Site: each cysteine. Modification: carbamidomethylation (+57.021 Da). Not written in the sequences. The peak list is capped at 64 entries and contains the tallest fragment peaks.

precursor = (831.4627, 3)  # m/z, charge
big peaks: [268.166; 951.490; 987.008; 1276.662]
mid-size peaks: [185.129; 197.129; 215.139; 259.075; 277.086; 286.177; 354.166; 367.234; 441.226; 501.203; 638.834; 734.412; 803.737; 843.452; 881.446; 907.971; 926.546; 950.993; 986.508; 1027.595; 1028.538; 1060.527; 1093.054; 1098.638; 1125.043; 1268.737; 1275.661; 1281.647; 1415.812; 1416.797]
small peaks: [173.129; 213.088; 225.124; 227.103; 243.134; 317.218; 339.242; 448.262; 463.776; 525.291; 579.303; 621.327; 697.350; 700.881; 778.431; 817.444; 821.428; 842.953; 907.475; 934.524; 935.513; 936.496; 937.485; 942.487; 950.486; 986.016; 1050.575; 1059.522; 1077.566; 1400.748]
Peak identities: 268.17 [int. IAT-18]; 286.18 [int. IAT]; 441.23 [b7(2+)]; 463.78 [y8(2+)]; 621.33 [b5]; 734.41 [b6]; 817.44 [b7-64]; 881.45 [b7]; 926.55 [y8]; 1027.60 [y9]; 1077.57 [b9]; 1098.64 [y10]; 1268.74 [y12]; 1281.65 [b11]; 1415.81 [y13]
ID: KYETVIM[Oxidation]PVFGIATPFHIATIK, probability 0.90
Mods: oxidation on M7
Chemical formula: C119H186N26O30S
Share of listed intensity explained: 26%
Cleavages seen: 9 of 21
Organism: Homo sapiens
Neutral mass: 2491.366 Da

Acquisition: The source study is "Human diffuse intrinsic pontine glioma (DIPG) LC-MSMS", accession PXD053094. The sample derives from Homo sapiens. The peptides result from digestion with trypsin. Instrument and fragmentation method: Q Exactive HF, HCD.